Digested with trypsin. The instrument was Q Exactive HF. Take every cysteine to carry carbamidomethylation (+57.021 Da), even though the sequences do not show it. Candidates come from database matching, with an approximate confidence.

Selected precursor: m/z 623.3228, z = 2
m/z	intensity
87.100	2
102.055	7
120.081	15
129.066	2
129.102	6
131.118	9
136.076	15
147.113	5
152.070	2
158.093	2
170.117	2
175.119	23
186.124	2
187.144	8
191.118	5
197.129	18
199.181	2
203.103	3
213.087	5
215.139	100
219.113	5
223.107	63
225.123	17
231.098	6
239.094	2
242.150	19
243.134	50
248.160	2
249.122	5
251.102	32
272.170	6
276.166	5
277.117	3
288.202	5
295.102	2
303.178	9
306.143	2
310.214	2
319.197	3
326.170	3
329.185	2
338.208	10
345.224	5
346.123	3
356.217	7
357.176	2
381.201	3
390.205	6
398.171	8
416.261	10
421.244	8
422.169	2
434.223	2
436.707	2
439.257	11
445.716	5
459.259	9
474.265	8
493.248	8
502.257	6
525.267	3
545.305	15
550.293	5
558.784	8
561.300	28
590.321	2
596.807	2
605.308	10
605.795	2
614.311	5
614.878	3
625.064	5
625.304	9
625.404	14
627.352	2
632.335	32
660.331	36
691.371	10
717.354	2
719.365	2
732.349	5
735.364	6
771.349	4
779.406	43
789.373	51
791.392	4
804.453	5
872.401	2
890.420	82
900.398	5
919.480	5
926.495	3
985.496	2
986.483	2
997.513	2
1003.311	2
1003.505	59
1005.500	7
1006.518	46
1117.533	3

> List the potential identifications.
EILTEDEIQR [good]

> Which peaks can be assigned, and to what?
[(102.055, "a1+"), (158.093, "y1-NH3+"), (175.119, "y1+"), (203.103, "int(TE-CO)"), (213.087, "int(TE-H2O)"), (215.139, "a2+"), (225.123, "b2-H2O+"), (231.098, "int(TE)"), (242.150, "int(IQ)"), (243.134, "b2+"), (303.178, "y2+"), (338.208, "b3-H2O+"), (346.123, "int(TED)"), (356.217, "b3+"), (416.261, "y3+"), (436.707, "y7-H2O++"), (439.257, "b4-H2O+"), (445.716, "y7++"), (493.248, "y8-H2O++"), (502.257, "y8++"), (545.305, "y4+"), (614.311, "precursor-H2O++"), (660.331, "y5+"), (789.373, "y6+"), (890.420, "y7+"), (985.496, "y8-H2O+"), (986.483, "y8-NH3+"), (1003.505, "y8+")]